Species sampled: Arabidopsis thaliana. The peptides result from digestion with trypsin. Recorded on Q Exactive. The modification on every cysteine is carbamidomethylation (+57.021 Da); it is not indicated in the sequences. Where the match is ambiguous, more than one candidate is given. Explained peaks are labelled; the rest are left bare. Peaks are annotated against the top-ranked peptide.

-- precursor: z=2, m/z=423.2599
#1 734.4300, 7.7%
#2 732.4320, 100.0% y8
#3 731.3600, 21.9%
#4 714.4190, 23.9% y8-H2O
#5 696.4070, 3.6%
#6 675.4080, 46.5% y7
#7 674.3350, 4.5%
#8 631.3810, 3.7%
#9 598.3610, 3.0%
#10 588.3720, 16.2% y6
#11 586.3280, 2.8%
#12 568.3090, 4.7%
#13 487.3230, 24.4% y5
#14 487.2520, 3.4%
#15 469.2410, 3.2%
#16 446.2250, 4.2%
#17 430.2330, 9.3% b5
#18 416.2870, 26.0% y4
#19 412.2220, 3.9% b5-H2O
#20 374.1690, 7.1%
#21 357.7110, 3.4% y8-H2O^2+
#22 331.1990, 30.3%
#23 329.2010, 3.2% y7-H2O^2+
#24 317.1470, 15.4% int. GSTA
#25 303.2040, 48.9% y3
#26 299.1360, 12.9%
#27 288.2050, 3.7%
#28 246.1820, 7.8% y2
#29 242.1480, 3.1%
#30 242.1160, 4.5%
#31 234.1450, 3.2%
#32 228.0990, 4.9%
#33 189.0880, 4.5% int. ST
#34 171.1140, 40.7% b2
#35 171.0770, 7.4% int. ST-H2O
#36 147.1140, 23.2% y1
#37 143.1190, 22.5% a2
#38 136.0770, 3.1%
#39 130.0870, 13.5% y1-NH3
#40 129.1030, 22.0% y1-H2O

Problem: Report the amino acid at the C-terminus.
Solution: Lysine, i.e. K.

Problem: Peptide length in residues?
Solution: Length: 9 residues.

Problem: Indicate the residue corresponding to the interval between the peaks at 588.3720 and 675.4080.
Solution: Delta = 87.0360; match: serine (S) (residue mass 87.0320).

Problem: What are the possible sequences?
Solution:
* LGSTAIGVK	0.99